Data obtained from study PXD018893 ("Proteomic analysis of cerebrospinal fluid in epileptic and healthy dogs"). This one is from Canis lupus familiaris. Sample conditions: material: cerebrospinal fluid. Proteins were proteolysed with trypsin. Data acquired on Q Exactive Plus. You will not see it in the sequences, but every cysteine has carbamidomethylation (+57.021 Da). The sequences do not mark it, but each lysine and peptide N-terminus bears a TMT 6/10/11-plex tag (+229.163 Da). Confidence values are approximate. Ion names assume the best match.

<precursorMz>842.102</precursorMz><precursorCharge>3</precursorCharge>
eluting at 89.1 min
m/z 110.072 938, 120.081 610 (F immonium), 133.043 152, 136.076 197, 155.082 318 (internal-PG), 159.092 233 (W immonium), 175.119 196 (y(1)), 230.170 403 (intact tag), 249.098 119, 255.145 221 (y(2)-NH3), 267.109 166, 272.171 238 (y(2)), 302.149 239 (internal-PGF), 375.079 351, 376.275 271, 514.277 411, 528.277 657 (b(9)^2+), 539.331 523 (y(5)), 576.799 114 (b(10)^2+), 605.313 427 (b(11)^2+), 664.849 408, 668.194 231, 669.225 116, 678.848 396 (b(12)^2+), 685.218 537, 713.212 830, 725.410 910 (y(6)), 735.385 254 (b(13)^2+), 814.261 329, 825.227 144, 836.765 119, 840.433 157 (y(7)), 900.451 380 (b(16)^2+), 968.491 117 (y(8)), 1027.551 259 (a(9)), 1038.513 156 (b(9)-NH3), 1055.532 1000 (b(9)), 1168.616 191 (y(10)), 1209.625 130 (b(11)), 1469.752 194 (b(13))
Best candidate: NRPSGGAGEPGFISQDWPGLPR (99%)
Modified residues: only the fixed ones | Share of listed intensity explained: 61% | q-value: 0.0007 | Organism: Canis lupus | Residues whose order the peaks leave open: N1-E9, P18-L20